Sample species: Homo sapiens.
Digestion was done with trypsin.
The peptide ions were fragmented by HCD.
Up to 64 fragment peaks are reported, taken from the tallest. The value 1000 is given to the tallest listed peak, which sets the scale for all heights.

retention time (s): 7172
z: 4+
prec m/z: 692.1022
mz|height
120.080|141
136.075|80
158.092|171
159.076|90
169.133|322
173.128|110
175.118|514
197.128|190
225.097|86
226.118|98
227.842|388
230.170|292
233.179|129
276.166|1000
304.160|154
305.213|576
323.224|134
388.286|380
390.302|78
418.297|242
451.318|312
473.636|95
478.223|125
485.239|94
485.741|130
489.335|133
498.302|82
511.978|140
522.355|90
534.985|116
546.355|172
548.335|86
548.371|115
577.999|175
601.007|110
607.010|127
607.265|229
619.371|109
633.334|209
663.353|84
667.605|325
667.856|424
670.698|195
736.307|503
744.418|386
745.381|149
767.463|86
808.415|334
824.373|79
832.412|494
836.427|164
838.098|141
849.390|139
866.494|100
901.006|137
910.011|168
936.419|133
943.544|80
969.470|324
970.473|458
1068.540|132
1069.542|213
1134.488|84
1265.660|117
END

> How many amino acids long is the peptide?
The peptide is 18 residues long.

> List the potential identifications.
{"[+304.2071]-K[+304.2071]LRPISDDS[+79.9663]ESIEESDTR": 0.90}

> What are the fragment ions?
y1-NH3 = 158.092, y1 = 175.118, y2 = 276.166, tag ion = 305.213, b7+++ = 473.636, y4 = 478.223, b8+++ = 511.978, y5 = 607.265, precursor-H3PO4++++ = 667.605, precursor-H3PO4++++ M+1 = 667.856, y6 = 736.307, b8++ = 767.463, y7 = 849.390, b10-H3PO4++ = 866.494, b11-H3PO4++ = 910.011, y8 = 936.419, y10-H3PO4 = 1134.488
Apparently also in the isolation window: [+304.2071]-IAGM[+15.9949]DPVVHSALQEER, 3+, precursor 691.36. Ions: y2 = 304.160, b2 = 489.335, b3 = 546.355, y6 = 745.381, b5 = 808.415, y7 = 832.412, y8 = 969.470, y9 = 1068.540